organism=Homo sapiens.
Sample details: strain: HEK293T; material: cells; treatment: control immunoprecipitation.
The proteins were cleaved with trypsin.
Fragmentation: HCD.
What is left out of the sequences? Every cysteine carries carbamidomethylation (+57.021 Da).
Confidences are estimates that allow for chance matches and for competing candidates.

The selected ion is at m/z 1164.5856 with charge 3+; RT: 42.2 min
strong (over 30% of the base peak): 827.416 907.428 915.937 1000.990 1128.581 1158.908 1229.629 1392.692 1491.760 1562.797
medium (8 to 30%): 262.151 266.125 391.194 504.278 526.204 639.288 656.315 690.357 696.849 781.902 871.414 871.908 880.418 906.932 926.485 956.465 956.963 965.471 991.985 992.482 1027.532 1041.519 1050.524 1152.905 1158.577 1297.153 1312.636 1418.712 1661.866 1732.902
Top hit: QHNYLKDGPYITAEEAVAVYTTTVHWLESR
Est. probability: 99%
Matched intensity: 99%; Taxon: Homo sapiens; Order taken from the database: Q1-H2, N3-L5, K6-D7, P9-E15, S29-R30
Matched peaks: y11 1392.692 | p-NH3+++ 1158.908 | y13 1562.797 | y10 1229.629 | y12 1491.760 | y6 827.416 | b16-NH3++ 907.428 | y9 1128.581 | b16++ 915.937 | b18++ 1000.990 | p-H2O+++ 1158.577 | b17++ 965.471 | b18-NH3++ 992.482 | y8 1027.532 | y5 690.357 | y14 1661.866 | b17-NH3++ 956.963 | b19++ 1050.524 | b15-NH3++ 871.908 | b16-H2O++ 906.932 | y7 926.485 | y2 262.151 | b15++ 880.418 | b5 656.315 | b8 956.465 | b18-H2O++ 991.985 | y4 504.278 | y25++ 1418.712 | b4-NH3 526.204 | y15 1732.902 | b2 266.125 | y11++ 696.849 | b5-NH3 639.288 | b15-H2O++ 871.414 | y23++ 1297.153 | y3 391.194 | b11-NH3 1312.636 | y13++ 781.902 | b19-H2O++ 1041.519